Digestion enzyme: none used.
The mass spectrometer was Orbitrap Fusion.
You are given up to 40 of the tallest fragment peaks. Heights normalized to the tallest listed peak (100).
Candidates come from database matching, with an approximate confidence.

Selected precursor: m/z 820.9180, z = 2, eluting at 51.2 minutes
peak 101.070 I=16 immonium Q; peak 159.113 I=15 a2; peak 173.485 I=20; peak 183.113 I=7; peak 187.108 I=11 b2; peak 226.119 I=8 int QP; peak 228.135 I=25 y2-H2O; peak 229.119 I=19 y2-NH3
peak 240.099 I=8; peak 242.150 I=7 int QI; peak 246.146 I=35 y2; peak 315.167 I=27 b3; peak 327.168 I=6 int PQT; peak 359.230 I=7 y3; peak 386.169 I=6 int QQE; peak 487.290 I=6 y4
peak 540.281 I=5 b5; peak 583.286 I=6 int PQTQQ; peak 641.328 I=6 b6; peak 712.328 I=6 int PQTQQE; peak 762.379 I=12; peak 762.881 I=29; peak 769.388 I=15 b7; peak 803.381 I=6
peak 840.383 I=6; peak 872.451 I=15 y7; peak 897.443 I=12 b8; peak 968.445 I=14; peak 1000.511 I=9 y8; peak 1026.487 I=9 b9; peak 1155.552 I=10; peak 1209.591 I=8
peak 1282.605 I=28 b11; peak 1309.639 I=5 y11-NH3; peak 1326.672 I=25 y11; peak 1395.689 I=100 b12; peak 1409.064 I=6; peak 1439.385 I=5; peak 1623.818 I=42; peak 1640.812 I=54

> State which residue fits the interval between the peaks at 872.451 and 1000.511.
Difference 128.060, in line with glutamine (Q) (residue mass 128.059).

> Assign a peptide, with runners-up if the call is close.
SVQPQTQQEQQIQV [99%]

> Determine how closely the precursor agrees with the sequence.
Theoretical m/z = 820.9156, thus error = +3.0 ppm.

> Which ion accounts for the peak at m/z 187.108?
The annotation at m/z 187.108 is b2, which stands for the first 2 residues (SV), charge 1+.

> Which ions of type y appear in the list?
y2, y3, y4, y7, y8 and y11.